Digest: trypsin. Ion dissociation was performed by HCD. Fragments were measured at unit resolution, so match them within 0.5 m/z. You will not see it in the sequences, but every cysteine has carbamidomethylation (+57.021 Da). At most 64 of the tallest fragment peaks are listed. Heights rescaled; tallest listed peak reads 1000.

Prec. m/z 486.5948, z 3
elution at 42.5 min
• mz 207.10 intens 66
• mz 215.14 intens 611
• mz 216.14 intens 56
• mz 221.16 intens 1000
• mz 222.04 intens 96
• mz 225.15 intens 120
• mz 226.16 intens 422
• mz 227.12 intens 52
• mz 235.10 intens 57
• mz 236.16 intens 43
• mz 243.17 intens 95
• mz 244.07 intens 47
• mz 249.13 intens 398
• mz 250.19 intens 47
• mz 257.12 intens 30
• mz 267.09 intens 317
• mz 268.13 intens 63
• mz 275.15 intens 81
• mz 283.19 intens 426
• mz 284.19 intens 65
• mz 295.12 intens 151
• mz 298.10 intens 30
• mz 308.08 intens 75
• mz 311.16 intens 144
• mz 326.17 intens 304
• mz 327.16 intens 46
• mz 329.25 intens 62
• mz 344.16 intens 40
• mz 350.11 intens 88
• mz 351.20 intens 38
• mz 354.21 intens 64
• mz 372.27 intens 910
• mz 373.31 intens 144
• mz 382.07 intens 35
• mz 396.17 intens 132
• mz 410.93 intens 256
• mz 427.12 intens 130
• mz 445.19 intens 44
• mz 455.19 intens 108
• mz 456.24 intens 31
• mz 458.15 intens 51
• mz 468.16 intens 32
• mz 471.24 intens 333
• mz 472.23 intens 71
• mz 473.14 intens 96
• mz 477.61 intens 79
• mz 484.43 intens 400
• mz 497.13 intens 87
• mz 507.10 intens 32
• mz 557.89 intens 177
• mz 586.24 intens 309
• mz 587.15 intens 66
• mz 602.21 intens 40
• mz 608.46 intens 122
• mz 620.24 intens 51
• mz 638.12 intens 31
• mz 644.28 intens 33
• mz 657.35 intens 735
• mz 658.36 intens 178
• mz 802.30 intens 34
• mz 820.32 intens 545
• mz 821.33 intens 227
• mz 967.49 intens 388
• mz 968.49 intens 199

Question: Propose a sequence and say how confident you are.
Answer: EITFFYADVPKK - 0.99

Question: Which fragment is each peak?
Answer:
215.14,a2+
225.15,b2-H2O+
243.17,b2+
257.12,y2-H2O+
275.15,y2+
329.25,y6++
344.16,b3+
354.21,y3-H2O+
372.27,y3+
373.31,y3+ isotope
410.93,y7++
471.24,y4+
472.23,y4+ isotope
473.14,b4-H2O+
484.43,y8++
557.89,y9++
586.24,y5+
587.15,y5+ isotope
608.46,y10++
620.24,b5-H2O+
638.12,b5+
657.35,y6+
658.36,y6+ isotope
820.32,y7+
821.33,y7+ isotope
967.49,y8+
968.49,y8+ isotope

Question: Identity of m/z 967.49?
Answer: m/z: 967.49 | Ion: y8+ | Description: the last 8 residues (FYADVPKK), charge 1+

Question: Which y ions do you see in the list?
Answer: y2, y3, y4, y5, y6, y7, y8, y9 and y10.

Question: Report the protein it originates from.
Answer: Sporulation-killing factor biosynthesis protein SkfC (skfC, O31425), residues 115 to 126.

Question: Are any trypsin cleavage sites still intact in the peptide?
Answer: The missed-cleavage count is 1, with no cut after K11.